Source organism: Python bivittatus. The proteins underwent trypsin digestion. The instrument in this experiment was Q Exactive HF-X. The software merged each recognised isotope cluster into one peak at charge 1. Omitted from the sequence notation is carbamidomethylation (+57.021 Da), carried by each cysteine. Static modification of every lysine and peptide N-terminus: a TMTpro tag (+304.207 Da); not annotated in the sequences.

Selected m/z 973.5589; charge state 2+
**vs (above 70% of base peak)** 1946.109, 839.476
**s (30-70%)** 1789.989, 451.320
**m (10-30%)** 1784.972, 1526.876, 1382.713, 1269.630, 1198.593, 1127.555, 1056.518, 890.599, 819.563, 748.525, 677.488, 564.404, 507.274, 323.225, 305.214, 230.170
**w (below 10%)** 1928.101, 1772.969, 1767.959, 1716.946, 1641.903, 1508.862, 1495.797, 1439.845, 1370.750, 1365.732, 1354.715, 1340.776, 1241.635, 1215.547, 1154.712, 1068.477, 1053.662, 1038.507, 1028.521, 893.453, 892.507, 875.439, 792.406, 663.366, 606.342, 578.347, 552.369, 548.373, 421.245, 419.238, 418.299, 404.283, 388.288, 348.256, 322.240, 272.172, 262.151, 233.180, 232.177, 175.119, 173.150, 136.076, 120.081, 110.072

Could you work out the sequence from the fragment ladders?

The precursor at m/z 973.5589 with charge 2+ has a neutral mass of 1945.103 Da.

Take water plus a proton (19.018) as the start and read the y series from the C-terminus:
y1 451.320: +432.302 = K(+304.21)
y2 564.404: +113.084 = L/I
y3 677.488: +113.084 = L/I
y4 748.525: +71.037 = A
y5 819.563: +71.038 = A
y6 890.599: +71.036 = A
y7 1053.662: +163.063 = Y
y8 1154.712: +101.050 = T
y ion 1340.776: +186.064 = possibly W, or A + D, or E + G (order not shown)
y ion 1439.845: +99.069 = V
y ion 1526.876: +87.031 = S
Subtracting the last y ion from MH+: 419.23 = perhaps D, after taking off the terminal +304.21

Beginning at a proton (1.007), read the b ions from the N-terminus:
b2 507.274: +506.267 = possibly A + M, or D + S, after taking off the terminal +304.21 (order not shown)
b3 606.342: +99.068 = V
b4 663.366: +57.024 = G
b5 792.406: +129.040 = E
b6 893.453: +101.047 = T
b7 1056.518: +163.065 = Y
b8 1127.555: +71.037 = A
b9 1198.593: +71.038 = A
b10 1269.630: +71.037 = A
b11 1382.713: +113.083 = L/I
b12 1495.797: +113.084 = L/I
Gap between the last b ion and the whole peptide (MH+, less water): 432.30 = K(+304.21)

What the steps support is (419.23 Da)SVGETYAAALLK; they leave the rest open. L = Leu or Ile.

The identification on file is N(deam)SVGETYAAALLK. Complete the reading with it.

(tmtpro)-N(deam) weighs 419.234, for the gap of 419.23.
Its calculated mass is 1945.102 Da, and the precursor gives 1945.103.

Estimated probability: 99%
What each peak is:
451.320,y1
564.404,y2
677.488,y3
748.525,y4
819.563,y5
890.599,y6
1053.662,y7
1154.712,y8
1340.776,y10
1439.845,y11
1526.876,y12
507.274,b2
606.342,b3
663.366,b4
792.406,b5
893.453,b6
1056.518,b7
1127.555,b8
1198.593,b9
1269.630,b10
1382.713,b11
1495.797,b12
1508.862,y12-H2O
875.439,b6-H2O
1038.507,b7-H2O
578.347,a3
1028.521,a7
1241.635,a10
1354.715,a11
1946.109,p
136.076,imm Y
305.214,intact tag